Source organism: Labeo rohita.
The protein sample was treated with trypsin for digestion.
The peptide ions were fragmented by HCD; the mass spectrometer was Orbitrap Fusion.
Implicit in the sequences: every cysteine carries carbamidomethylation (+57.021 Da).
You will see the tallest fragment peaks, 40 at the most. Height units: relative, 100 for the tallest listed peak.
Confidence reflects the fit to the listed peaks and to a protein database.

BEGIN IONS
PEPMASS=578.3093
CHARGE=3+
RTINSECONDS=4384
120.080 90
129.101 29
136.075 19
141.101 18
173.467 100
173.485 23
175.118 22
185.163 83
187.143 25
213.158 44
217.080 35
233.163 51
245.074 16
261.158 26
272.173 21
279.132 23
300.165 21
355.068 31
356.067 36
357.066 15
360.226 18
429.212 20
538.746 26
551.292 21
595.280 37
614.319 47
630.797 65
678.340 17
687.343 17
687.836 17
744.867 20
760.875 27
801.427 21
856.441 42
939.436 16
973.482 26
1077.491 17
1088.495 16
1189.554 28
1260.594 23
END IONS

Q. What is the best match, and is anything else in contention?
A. LVFLATDGDHLQFTR [good, 90%]

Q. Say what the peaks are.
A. 120.080: imm. F, 175.118: y1, 185.163: a2, 213.158: b2, 217.080: internal TD, 233.163: internal FL-CO, 261.158: internal FL, 360.226: b3, 551.292: y4, 595.280: y10²⁺, 630.797: y11²⁺, 678.340: y12-H2O²⁺, 687.343: y12²⁺, 760.875: y13²⁺, 801.427: y6, 973.482: y8, 1088.495: y9, 1189.554: y10, 1260.594: y11

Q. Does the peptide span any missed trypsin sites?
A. No, none.

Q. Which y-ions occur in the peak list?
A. y1, y4, y6, y8, y9, y10, y11, y12 and y13.

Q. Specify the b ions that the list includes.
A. b2 and b3.